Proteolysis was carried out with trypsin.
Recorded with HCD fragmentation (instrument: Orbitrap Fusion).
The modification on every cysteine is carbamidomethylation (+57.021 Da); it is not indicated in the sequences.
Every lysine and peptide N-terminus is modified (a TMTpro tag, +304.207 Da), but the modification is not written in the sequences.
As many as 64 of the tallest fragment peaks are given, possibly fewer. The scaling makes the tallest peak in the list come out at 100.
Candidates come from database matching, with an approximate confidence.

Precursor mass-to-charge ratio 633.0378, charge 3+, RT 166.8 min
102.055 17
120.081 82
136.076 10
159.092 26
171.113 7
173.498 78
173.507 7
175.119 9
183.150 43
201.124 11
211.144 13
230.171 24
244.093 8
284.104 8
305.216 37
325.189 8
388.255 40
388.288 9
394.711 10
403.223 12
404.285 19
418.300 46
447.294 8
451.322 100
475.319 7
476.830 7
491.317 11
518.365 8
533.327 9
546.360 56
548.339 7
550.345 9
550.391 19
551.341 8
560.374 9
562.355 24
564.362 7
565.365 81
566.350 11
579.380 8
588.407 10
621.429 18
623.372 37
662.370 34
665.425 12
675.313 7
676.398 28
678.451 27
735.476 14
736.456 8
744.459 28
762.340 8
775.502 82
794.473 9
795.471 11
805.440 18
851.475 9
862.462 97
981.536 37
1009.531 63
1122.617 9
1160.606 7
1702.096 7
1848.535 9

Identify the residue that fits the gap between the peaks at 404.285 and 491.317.
A residue mass of 87.032, that of serine (S), matches the observed gap of 87.032.

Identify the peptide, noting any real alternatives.
VSANEGFIPINK, probability 0.99

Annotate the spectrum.
102.055 (imm(E)), 120.081 (imm(F)), 183.150 (internal IP-CO), 211.144 (internal IP), 244.093 (internal NE), 305.216 (whole tag), 325.189 (internal PIN), 388.255 (y4++), 404.285 (b1), 451.322 (y1), 491.317 (b2), 548.339 (y2-NH3), 562.355 (b3), 565.365 (y2), 676.398 (b4), 678.451 (y3), 775.502 (y4), 805.440 (b5), 862.462 (b6), 981.536 (a7), 1009.531 (b7), 1122.617 (b8)

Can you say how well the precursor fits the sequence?
Theoretical m/z = 633.0395, thus error = -2.6 ppm.